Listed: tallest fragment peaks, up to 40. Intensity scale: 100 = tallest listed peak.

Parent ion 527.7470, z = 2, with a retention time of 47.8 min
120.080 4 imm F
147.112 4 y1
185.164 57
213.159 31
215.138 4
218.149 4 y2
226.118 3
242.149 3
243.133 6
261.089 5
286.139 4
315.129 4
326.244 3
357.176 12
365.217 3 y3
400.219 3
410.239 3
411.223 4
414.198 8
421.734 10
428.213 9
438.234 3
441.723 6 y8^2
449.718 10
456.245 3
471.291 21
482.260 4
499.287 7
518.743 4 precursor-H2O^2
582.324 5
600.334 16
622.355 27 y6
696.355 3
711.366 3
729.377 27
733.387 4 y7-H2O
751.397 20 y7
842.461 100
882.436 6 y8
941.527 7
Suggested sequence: GDMEGSLFAK
ID confidence: confident
Precursor error: -0.6 ppm; Backbone bonds with an ion: 6 of 9; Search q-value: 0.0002; Precursor neutral mass: 1053.479 Da; Order taken from the database: G1-D2, G5-L7
Likely co-fragmented peptide: LVLEEPQVK (2+, m/z 527.81): b2 at 213.159 | b3 at 326.244 | y4 at 471.291 | y5 at 600.334 | y6 at 729.377 | y7 at 842.461 | y8 at 941.527

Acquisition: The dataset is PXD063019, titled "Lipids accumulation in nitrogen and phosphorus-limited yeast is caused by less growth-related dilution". Species listed for the study: Yarrowia lipolytica and Rhodotorula toruloides. Sample details: strain: IFO0880; material: cells; method: label-free data-dependent acquisition, Orbitrap Fusion Lumos. Protease for the digest: trypsin. Fragmentation used: HCD.